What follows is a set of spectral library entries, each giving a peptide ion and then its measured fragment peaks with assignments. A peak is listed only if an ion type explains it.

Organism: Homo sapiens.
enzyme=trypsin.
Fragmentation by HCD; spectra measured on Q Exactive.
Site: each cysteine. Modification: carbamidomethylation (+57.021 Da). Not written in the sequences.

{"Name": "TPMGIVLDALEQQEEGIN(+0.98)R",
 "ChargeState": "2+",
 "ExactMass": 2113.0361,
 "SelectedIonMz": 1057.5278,
 "peak_mz": [104.053, 171.113, 175.119, 199.107, 229.100, 286.122, 290.146, 312.137, 330.148, 387.169, 399.205, 460.250, 472.258, 482.242, 498.273, 500.252, 571.326, 581.310, 589.293, 599.321, 611.359, 694.392, 712.405, 718.334, 827.432, 846.393, 898.469, 957.427, 974.452, 1103.493, 1216.578, 1287.614, 1385.624, 1402.642, 1515.726, 1614.795, 1727.878, 1784.901, 1915.944],
 "intensity": [17, 18, 24, 16, 12, 17, 10, 14, 8, 55, 23, 25, 44, 19, 18, 57, 13, 22, 15, 38, 7, 9, 9, 15, 17, 15, 8, 8, 29, 49, 48, 63, 8, 90, 100, 87, 10, 22, 10],
 "ion": ["immonium M", "a2+", "y1+", "b2+", "int. PM", "int. PMG", "y2+", "b3-H2O+", "b3+", "b4+", "int. PMGI", "y4+", "a5+", "b5-H2O+", "int. PMGIV", "b5+", "a6+", "b6-H2O+", "y5+", "b6+", "int. PMGIVL", "b7-H2O+", "b7+", "y6+", "b8+", "y7+", "b9+", "y8-NH3+", "y8+", "y9+", "y10+", "y11+", "y12-NH3+", "y12+", "y13+", "y14+", "y15+", "y16+", "y17+"]}
Probability: 99%

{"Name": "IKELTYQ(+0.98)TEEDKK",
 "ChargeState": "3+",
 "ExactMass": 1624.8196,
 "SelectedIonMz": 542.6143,
 "peak_mz": [102.055, 129.102, 136.076, 147.113, 215.139, 231.097, 237.123, 242.186, 243.134, 265.118, 275.208, 293.113, 371.228, 390.234, 430.704, 472.276, 475.166, 501.268, 519.277, 521.241, 585.361, 630.307, 648.319, 683.821, 692.827, 748.429, 749.365, 756.874, 860.398, 878.407, 1041.471, 1142.519],
 "intensity": [17, 100, 38, 10, 16, 8, 9, 8, 6, 5, 27, 5, 9, 8, 5, 5, 6, 5, 14, 5, 6, 5, 16, 6, 7, 6, 45, 14, 11, 21, 17, 15],
 "ion": ["immonium E", "y1-H2O+", "immonium Y", "y1+", "int. LT", "int. Q(+0.98)T", "int. TY-CO", "b2+", "int. EL", "int. TY", "y2+", "int. YQ(+0.98)", "b3+", "y3+", "y7-H2O++", "int. KELT", "int. TEED", "y4-H2O+", "y4+", "y8++", "b5+", "y5-H2O+", "y5+", "y11-H2O++", "y11++", "b6+", "y6+", "y12++", "y7-H2O+", "y7+", "y8+", "y9+"]}
Probability: 99%

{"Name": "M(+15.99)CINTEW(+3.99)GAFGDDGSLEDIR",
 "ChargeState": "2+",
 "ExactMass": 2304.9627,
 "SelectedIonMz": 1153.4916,
 "peak_mz": [175.119, 216.098, 244.075, 280.078, 288.203, 308.073, 357.158, 393.162, 403.230, 421.157, 471.201, 532.273, 535.199, 618.237, 636.247, 645.355, 732.388, 747.278, 765.289, 789.408, 904.436, 1019.463, 1076.483, 1223.552, 1294.590, 1351.611, 1523.674, 1524.663, 1541.684, 1652.719, 1670.728, 1753.756, 1771.777, 1867.804, 1885.820],
 "intensity": [23, 6, 9, 6, 100, 78, 15, 9, 17, 80, 8, 10, 21, 10, 11, 9, 7, 10, 10, 66, 38, 15, 78, 71, 33, 81, 13, 24, 50, 9, 24, 6, 20, 8, 28],
 "ion": ["y1+", "int. NT", "b2-CH4SO+", "a2+", "y2+", "b2+", "b3-CH4SO+", "a3+", "y3+", "b3+", "b4-CH4SO+", "y4+", "b4+", "b5-H2O+", "b5+", "y5+", "y6+", "b6-H2O+", "b6+", "y7+", "y8+", "y9+", "y10+", "y11+", "y12+", "y13+", "y14-H2O+", "y14-NH3+", "y14+", "y15-H2O+", "y15+", "y16-H2O+", "y16+", "y17-H2O+", "y17+"]}
Probability: 90%

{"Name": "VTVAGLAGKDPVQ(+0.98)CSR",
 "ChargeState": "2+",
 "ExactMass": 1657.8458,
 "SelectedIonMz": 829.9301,
 "peak_mz": [173.128, 183.113, 201.123, 242.150, 282.181, 300.192, 329.182, 371.228, 410.239, 422.181, 428.250, 513.339, 523.323, 541.334, 551.223, 559.766, 594.360, 616.307, 644.818, 680.336, 729.871, 747.343, 780.394, 820.922, 862.370, 912.513, 990.465, 1047.487, 1118.524, 1231.608, 1288.630, 1359.667, 1458.733],
 "intensity": [5, 6, 12, 5, 21, 5, 5, 5, 8, 7, 6, 5, 10, 5, 4, 5, 6, 6, 17, 27, 23, 100, 13, 10, 30, 24, 12, 65, 62, 10, 32, 20, 5],
 "ion": ["a2+", "b2-H2O+", "b2+", "int. AGL", "b3-H2O+", "b3+", "int. TVAG", "b4+", "b5-H2O+", "y3+", "b5+", "a6+", "b6-H2O+", "b6+", "y4+", "y10++", "b7-H2O+", "y11++", "y12++", "y13++", "y14++", "y6+", "y15++", "parent-H2O++", "y7+", "b10+", "y8+", "y9+", "y10+", "y11+", "y12+", "y13+", "y14+"]}
Probability: 99%